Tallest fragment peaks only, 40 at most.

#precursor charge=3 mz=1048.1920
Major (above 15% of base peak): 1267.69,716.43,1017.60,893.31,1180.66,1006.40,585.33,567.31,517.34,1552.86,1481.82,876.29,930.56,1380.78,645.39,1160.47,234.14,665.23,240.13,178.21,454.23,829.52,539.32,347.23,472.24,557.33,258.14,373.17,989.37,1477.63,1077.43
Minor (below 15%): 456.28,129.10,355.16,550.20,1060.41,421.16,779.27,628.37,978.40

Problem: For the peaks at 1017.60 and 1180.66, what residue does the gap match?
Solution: The residue matching the gap of 163.06 is tyrosine (Y), residue mass 163.06.

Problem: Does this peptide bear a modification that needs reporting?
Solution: Yes, modified as follows: carbamidomethylation on C8.

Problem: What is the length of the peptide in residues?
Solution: The peptide is 28 residues long.

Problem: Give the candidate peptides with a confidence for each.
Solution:
1. EKDVIPYC[Carbamidomethyl]EDNNIATISYSTIAQGLLSK, 99%

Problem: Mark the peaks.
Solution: 1267.69 y12, 716.43 y7, 1017.60 y10, 1180.66 y11, 585.33 b5, 567.31 b5-H2O, 517.34 y5, 1552.86 y15, 1481.82 y14, 930.56 y9, 1380.78 y13, 645.39 y6, 234.14 y2, 665.23 internal-PYC[Carbamidomethyl]ED, 240.13 b2-H2O, 454.23 b4-H2O, 829.52 y8, 347.23 y3, 472.24 b4, 557.33 a5, 258.14 b2, 373.17 b3, 1477.63 b12, 456.28 internal-KDVI, 129.10 y1-H2O, 355.16 b3-H2O, 550.20 internal-PYC[Carbamidomethyl]E, 421.16 internal-PYC[Carbamidomethyl], 779.27 internal-PYC[Carbamidomethyl]EDN, 628.37 y6-NH3

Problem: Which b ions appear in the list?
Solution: b2, b3, b4, b5 and b12.

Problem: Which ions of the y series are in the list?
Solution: y2, y3, y5, y6, y7, y8, y9, y10, y11, y12, y13, y14 and y15.

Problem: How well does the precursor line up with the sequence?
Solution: theoretical_mz=1048.1919; error=+0.1 ppm.